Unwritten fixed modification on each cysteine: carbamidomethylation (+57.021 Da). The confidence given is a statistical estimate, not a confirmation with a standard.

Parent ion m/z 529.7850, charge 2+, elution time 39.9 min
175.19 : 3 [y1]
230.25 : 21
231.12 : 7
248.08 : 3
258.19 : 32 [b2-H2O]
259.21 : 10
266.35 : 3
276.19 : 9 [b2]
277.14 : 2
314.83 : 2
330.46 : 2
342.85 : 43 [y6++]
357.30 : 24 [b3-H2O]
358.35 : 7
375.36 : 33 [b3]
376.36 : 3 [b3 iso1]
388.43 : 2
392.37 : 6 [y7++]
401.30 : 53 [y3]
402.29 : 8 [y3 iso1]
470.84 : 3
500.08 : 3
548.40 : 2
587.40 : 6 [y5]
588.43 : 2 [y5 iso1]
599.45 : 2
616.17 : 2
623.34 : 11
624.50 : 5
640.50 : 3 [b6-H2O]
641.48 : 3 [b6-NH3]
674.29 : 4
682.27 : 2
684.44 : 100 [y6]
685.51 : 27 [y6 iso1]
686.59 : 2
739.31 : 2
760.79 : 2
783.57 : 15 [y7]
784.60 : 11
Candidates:
  QFVPSVPER (confidence 0.99)
Mods: none; Formula: C48H75N13O14; Precursor error: -0.2 ppm; Share of listed intensity explained: 77%; Protein match: Hedgehog protein (DHH, A0A4X1WCP1); Organism: Sus scrofa; Measured neutral mass: 1057.555 Da; Order taken from the database: Q1-F2, S5-V6, P7-E8

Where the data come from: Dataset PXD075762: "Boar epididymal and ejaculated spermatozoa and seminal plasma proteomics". Taxonomy: Sus scrofa domesticus. Sample conditions: strain: Pietrain; material: epididymal spermatozoa; health: mature fertile; fraction: gel band 16; extract: SDS extraction, SDS-PAGE in-gel tryptic digest. Digestion enzyme: trypsin. Instrument and fragmentation method: LTQ Orbitrap Velos, CID. The fragment scans are low resolution (about ±0.5 m/z).